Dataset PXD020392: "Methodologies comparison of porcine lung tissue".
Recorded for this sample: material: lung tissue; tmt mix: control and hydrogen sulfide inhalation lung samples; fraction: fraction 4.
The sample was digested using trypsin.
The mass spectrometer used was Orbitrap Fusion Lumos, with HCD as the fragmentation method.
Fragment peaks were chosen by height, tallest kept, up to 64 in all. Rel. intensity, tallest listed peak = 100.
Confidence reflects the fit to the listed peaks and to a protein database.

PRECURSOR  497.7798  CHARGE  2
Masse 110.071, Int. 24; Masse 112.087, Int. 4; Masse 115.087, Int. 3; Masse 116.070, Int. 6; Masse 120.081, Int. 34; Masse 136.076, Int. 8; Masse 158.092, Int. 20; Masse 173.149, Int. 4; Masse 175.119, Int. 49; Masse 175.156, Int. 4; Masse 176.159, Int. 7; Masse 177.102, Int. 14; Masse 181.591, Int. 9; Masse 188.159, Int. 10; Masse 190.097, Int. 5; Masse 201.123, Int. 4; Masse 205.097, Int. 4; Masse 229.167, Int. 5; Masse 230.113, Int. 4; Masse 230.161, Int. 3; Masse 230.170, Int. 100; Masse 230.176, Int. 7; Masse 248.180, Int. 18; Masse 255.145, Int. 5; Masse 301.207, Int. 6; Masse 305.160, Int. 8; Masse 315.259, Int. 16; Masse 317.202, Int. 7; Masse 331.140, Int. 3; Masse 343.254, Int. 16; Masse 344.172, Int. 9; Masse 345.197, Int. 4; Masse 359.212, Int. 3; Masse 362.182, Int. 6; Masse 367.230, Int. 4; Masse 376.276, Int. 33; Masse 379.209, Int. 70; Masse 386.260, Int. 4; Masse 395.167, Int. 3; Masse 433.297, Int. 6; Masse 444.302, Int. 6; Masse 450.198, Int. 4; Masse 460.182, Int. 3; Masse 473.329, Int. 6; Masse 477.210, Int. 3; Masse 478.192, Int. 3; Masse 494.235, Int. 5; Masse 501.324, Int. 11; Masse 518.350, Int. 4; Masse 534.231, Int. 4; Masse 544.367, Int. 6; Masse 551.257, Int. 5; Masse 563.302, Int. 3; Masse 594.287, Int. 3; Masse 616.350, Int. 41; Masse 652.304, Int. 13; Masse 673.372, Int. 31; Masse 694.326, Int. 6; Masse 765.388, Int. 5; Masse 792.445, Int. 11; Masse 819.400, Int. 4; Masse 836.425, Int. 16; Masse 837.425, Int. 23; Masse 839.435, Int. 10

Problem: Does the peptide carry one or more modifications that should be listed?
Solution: Yep: a TMT 6/10/11-plex tag on the N-terminus and deamidation on N4.

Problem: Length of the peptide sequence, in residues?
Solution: Residue count: 7.

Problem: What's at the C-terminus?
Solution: That is arginine (R).

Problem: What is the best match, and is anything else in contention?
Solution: (tmt)-LTGN(deam)GFR
Confidence in the match: 99%

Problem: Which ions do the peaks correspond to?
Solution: 112.09 [immonium R-NH3], 120.08 [immonium F], 158.09 [y(1)-NH3], 175.12 [y(1)], 177.10 [int. GF-CO], 205.10 [int. GF], 230.17 [tag ion], 305.16 [y(2)-NH3], 315.26 [a(1)], 343.25 [b(1)], 362.18 [y(3)-NH3], 379.21 [y(3)], 444.30 [b(2)], 473.33 [a(3)], 477.21 [y(4)-NH3], 494.24 [y(4)], 501.32 [b(3)], 534.23 [y(5)-NH3], 551.26 [y(5)], 616.35 [b(4)], 652.30 [y(6)], 673.37 [b(5)]

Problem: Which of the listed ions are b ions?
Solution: b1, b2, b3, b4 and b5.

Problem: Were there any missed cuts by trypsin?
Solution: Zero.

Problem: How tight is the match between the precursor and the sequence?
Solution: We calculate m/z 497.7796, so the error is +0.4 ppm.

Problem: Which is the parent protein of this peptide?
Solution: Laminin subunit gamma-2 (LAMC2, A0A4X1TYB6), residues 46 to 52; the same sequence is also encoded elsewhere (other genes: 7).